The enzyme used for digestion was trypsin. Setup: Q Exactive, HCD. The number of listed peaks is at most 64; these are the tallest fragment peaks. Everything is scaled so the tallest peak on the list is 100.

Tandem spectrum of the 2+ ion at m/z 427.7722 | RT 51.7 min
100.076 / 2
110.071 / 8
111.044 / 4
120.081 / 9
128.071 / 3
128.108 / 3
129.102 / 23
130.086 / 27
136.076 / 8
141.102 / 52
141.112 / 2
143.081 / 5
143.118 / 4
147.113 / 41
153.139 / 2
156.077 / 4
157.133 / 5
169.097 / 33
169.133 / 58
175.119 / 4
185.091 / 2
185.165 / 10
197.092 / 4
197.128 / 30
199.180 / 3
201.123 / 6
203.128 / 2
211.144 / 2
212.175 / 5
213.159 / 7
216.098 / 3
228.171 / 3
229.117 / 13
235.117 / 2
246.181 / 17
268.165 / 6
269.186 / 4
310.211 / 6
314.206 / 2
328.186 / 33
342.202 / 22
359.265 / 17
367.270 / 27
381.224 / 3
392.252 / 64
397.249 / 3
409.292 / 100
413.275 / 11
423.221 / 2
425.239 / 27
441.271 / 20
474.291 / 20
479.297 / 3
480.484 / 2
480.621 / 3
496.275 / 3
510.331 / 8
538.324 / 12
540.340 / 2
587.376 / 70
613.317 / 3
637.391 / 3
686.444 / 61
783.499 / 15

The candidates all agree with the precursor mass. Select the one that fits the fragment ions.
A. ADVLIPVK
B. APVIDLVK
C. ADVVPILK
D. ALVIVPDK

Answer: B
Ion types: b and y; matched: 4 for A, 11 for B, 3 for C and 3 for D.

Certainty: 99%
Assigned peaks: 147.113 y(1), 246.181 y(2), 359.265 y(3), 474.291 y(4), 587.376 y(5), 686.444 y(6), 783.499 y(7), 392.252 y(7)(2+), 169.097 b(2), 268.165 b(3), 496.275 b(5), 129.102 y(1)-H2O, 130.086 y(1)-NH3, 228.171 y(2)-H2O, 141.102 a(2), 169.133 internal-PV-CO, 185.165 internal-VI-CO, 197.128 internal-PV, 201.123 internal-ID-CO, 213.159 internal-VI, 229.117 internal-ID, 310.211 internal-PVI, 328.186 internal-VID, 342.202 internal-IDL, 425.239 internal-PVID, 441.271 internal-VIDL, 538.324 internal-PVIDL, 637.391 internal-PVIDLV